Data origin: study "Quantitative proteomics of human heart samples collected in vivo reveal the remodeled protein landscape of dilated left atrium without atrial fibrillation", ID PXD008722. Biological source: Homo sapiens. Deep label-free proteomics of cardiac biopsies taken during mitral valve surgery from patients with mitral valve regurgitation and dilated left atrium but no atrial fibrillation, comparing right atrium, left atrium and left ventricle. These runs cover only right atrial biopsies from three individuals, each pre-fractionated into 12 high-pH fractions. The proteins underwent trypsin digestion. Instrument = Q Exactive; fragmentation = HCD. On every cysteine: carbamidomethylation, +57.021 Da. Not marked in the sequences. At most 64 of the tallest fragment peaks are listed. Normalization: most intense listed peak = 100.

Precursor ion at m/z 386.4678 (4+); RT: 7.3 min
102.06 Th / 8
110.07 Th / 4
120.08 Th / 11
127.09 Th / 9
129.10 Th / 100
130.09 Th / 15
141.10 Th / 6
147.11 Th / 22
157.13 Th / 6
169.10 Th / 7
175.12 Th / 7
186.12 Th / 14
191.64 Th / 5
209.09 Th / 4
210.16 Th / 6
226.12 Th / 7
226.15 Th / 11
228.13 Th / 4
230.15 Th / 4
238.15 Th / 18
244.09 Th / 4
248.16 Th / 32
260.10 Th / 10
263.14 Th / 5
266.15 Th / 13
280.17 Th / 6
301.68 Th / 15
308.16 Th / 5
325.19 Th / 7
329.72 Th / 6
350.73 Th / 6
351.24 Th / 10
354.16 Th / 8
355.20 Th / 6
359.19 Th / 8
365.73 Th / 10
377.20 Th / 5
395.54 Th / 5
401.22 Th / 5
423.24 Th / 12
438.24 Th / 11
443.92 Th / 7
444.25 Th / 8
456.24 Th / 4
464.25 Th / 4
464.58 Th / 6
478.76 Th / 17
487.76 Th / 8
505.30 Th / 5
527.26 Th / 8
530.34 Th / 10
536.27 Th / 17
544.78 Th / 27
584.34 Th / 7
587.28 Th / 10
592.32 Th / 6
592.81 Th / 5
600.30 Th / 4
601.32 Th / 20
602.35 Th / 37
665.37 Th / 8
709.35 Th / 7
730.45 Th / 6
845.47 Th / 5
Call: NVKLNEDKPKETK
Conf.: 0.99
Modified residues: none; Share of listed intensity explained: 68%; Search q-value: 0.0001; Protein match: Peptidyl-prolyl cis-trans isomerase FKBP3 (FKBP3, Q00688); Residues: 87-99; Taxon: Homo sapiens; Measured neutral mass: 1541.842 Da; Residues whose order the peaks leave open: N1-V2
Labelled peaks: 147.11 -> y1, 248.16 -> y2, 377.20 -> y3, 505.30 -> y4, 602.35 -> y5, 301.68 -> y5++, 730.45 -> y6, 365.73 -> y6++, 845.47 -> y7, 423.24 -> y7++, 487.76 -> y8++, 544.78 -> y9++, 601.32 -> y10++, 401.22 -> y10+++, 665.37 -> y11++, 443.92 -> y11+++, 129.10 -> y1-H2O, 130.09 -> y1-NH3, 230.15 -> y2-H2O, 359.19 -> y3-H2O, 584.34 -> y5-H2O, 478.76 -> y8-H2O++, 536.27 -> y9-NH3++, 592.32 -> y10-H2O++, 592.81 -> y10-NH3++, 325.19 -> b3-NH3, 186.12 -> a2, 226.15 -> int KP, 228.13 -> int LN, 244.09 -> int NE, 355.20 -> int PKE, 456.24 -> int PKET, 102.06 -> imm. E, 444.25 -> y11+++ isotope